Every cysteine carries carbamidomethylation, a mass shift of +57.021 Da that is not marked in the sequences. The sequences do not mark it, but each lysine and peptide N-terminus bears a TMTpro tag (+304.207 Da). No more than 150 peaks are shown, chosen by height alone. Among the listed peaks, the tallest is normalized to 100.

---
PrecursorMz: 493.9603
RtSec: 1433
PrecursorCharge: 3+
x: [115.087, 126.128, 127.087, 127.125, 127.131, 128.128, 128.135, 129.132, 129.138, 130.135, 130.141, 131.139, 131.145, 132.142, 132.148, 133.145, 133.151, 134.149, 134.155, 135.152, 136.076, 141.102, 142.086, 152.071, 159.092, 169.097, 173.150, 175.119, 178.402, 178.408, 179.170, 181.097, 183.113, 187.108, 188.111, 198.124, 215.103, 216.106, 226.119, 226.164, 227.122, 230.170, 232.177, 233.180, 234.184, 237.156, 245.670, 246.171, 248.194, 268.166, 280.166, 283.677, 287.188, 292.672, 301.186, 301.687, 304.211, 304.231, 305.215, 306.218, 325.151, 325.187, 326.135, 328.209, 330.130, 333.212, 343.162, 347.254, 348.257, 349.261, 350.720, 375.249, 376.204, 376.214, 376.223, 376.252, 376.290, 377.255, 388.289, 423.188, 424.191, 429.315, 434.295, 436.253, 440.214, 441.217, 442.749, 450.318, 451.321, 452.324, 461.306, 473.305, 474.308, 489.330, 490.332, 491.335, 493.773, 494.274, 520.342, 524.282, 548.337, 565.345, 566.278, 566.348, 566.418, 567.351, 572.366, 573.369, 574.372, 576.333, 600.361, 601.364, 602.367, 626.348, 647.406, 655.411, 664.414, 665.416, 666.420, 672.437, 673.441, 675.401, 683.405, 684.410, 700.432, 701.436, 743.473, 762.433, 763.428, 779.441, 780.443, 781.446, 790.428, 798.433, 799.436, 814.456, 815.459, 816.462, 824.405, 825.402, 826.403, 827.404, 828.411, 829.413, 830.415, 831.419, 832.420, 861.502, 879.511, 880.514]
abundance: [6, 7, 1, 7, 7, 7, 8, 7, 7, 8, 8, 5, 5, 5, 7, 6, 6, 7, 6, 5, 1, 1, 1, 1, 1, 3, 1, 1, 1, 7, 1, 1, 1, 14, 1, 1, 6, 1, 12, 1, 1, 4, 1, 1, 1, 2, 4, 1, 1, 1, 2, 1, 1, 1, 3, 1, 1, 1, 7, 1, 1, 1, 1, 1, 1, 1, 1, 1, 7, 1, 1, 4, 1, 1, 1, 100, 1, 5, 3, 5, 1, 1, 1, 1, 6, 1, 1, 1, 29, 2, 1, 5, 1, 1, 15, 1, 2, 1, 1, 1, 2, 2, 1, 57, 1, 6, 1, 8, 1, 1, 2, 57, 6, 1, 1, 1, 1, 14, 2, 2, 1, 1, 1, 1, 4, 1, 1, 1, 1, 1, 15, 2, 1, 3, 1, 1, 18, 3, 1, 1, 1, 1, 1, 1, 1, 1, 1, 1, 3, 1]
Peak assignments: {"451.321": "y1", "226.164": "y1^2", "566.348": "y2", "283.677": "y2^2", "665.416": "y3", "333.212": "y3^2", "780.443": "y4", "879.511": "y5", "376.252": "b1", "473.305": "b2", "601.364": "b3", "700.432": "b4", "815.459": "b5", "434.295": "y1-NH3", "548.337": "y2-H2O", "647.406": "y3-H2O", "762.433": "y4-H2O", "861.502": "y5-H2O", "683.405": "b4-NH3", "798.433": "b5-NH3", "348.257": "a1", "573.369": "a3", "672.437": "a4", "187.108": "int(VD-CO)", "198.124": "int(PQ-CO)", "215.103": "int(VD)", "226.119": "int(PQ)", "325.187": "int(PQV)", "330.130": "int(DVD)", "343.162": "int(QVD)", "440.214": "int(PQVD)", "305.215": "intact tag", "126.128": "reporter ion", "127.125": "reporter ion", "127.131": "reporter ion", "128.128": "reporter ion", "128.135": "reporter ion", "129.132": "reporter ion", "129.138": "reporter ion", "130.135": "reporter ion", "130.141": "reporter ion", "131.139": "reporter ion", "131.145": "reporter ion", "132.142": "reporter ion", "132.148": "reporter ion", "133.145": "reporter ion", "133.151": "reporter ion", "134.149": "reporter ion", "134.155": "reporter ion", "135.152": "reporter ion", "188.111": "int(VD-CO) M+1", "216.106": "int(VD) M+1", "227.122": "int(PQ) M+1", "306.218": "intact tag M+1", "349.261": "a1 M+1", "377.255": "b1 M+1", "441.217": "int(PQVD) M+1", "452.324": "y1 M+1", "474.308": "b2 M+1", "567.351": "y2 M+1", "574.372": "a3 M+1", "602.367": "b3 M+1", "666.420": "y3 M+1", "673.441": "a4 M+1", "684.410": "b4-NH3 M+1", "701.436": "b4 M+1", "781.446": "y4 M+1", "799.436": "b5-NH3 M+1", "816.462": "b5 M+1", "880.514": "y5 M+1"}
Leading candidate: APQVDVDK
Est. probability: 99%
Modified residues: only the fixed ones; Explained intensity: 85%; Backbone bonds with an ion: 7 of 7; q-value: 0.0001; Species: Homo sapiens; Observed mass: 1478.859 Da; Residues whose order the peaks leave open: none

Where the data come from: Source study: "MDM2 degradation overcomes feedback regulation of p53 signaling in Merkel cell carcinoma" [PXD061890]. The specimen is from Homo sapiens. Digestion: trypsin. Acquired on Orbitrap Fusion Lumos with HCD.